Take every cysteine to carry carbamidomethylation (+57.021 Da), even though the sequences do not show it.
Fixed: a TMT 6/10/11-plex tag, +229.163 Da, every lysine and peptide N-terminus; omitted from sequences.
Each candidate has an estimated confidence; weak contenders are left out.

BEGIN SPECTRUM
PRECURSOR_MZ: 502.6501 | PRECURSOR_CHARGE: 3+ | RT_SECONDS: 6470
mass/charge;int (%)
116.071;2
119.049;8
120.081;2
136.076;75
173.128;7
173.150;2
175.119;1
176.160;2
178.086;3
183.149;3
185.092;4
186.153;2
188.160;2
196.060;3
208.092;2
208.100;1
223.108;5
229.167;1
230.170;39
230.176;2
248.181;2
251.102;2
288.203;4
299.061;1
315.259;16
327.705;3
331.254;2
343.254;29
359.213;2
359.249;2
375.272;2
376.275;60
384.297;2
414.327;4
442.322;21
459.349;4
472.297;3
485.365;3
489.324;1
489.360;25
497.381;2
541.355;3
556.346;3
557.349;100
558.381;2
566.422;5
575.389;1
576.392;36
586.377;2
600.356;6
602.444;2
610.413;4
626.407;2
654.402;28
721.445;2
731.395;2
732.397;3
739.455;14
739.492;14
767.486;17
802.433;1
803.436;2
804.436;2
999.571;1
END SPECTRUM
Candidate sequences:
  LVDPLYSIK, probability 0.99
Modified residues: only the fixed ones
Elemental formula: C66[13C]8H122N12[15N]2O18
Mass error: +0.9 ppm
Bond coverage: 8 of 8
From protein: Glucosamine-6-phosphate deaminase 1 (GNPDA1, P46926)
Species: Homo sapiens
Neutral mass: 1504.928 Da
Labelled peaks: 136.076 [Y immonium]; 223.108 [int. YS-28]; 230.170 [intact tag]; 251.102 [int. YS]; 315.259 [a_1]; 343.254 [b_1]; 359.249 [y_1-17]; 376.275 [y_1]; 414.327 [a_2]; 442.322 [b_2]; 489.360 [y_2]; 557.349 [b_3]; 558.381 [y_3-18]; 576.392 [y_3]; 626.407 [a_4]; 654.402 [b_4]; 721.445 [y_4-18]; 739.455 [y_4]; 739.492 [a_5]; 767.486 [b_5]; 999.571 [b_7-18]

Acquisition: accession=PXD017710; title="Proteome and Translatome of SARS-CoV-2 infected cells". Material from Homo sapiens was analysed. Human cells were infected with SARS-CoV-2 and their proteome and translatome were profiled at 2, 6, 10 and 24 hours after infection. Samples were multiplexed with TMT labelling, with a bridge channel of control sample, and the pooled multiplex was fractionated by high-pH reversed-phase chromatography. Recorded for this sample: run type: fraction series; material: cells; fraction: 6. Proteins were proteolysed with trypsin. Fragmentation was carried out by HCD, with Q Exactive HF as the instrument.